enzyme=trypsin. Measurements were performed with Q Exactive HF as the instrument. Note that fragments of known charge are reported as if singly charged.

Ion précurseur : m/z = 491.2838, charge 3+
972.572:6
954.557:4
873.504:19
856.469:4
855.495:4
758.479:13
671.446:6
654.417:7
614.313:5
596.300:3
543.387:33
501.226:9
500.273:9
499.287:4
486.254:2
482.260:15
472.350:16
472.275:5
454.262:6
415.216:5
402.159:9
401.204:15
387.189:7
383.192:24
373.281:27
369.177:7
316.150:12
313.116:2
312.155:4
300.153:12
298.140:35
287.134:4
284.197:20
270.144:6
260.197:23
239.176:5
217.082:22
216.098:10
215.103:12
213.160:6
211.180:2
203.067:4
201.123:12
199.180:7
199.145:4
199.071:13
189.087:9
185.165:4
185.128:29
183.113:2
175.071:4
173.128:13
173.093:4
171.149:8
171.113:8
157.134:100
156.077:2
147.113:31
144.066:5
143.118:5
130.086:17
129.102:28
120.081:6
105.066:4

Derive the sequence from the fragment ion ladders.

From precursor m/z 491.2838 and charge 3+, the neutral mass comes to 1470.830 Da.

y series from the C-terminal end, starting value H2O + H+ (19.018):
y1 147.113: +128.095 = K
y2 260.197: +113.084 = L/I
y3 373.281: +113.084 = L/I
y4 472.350: +99.069 = V
y5 543.387: +71.037 = A
y6 671.446: +128.059 = Q
y7 758.479: +87.033 = S
y8 873.504: +115.025 = D
y9 972.572: +99.068 = V
From the last y ion to the whole peptide (MH+): 499.26 = an unread stretch

The b-ion series, read from the N-terminus, with a start of 1.007 (one proton):
b2 185.128: +184.121 = a mass that would fit A + L/I
b3 300.153: +115.025 = D
b4 401.204: +101.051 = T
b5 500.273: +99.069 = V

Combined: [184.121 Da]DTVVDSQAVLLK. These steps give only the mass of each gap. Read L as L or I.

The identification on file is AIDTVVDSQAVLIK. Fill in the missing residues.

184.121 = AI (calculated 184.121)
Its calculated mass is 1470.829 Da, and the precursor gives 1470.830.

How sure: near certain, 99%
Peaks accounted for: {"y1": 147.113, "y2": 260.197, "y3": 373.281, "y4": 472.350, "y5": 543.387, "y6": 671.446, "y7": 758.479, "y8": 873.504, "y9": 972.572, "b2": 185.128, "b3": 300.153, "b4": 401.204, "b5": 500.273, "y1-H2O": 129.102, "y1-NH3": 130.086, "y6-NH3": 654.417, "y8-H2O": 855.495, "y9-H2O": 954.557, "b4-H2O": 383.192, "b5-H2O": 482.260, "a2": 157.134, "a5": 472.275, "internal-AV-CO": 143.118, "internal-AV": 171.113, "internal-VV-CO": 171.149, "internal-TV-CO": 173.128, "internal-DS-CO": 175.071, "internal-TV-H2O": 183.113, "internal-VL-CO": 185.165, "internal-DT-CO": 189.087, "internal-DT-H2O": 199.071, "internal-VV": 199.145, "internal-TV": 201.123, "internal-DS": 203.067, "internal-VL": 213.160, "internal-VD": 215.103, "internal-SQ": 216.098, "internal-DT": 217.082, "internal-AVL": 284.197, "internal-SQA": 287.134, "internal-DTV-H2O": 298.140, "internal-DTV": 316.150, "internal-DSQA": 402.159, "internal-DTVV": 415.216}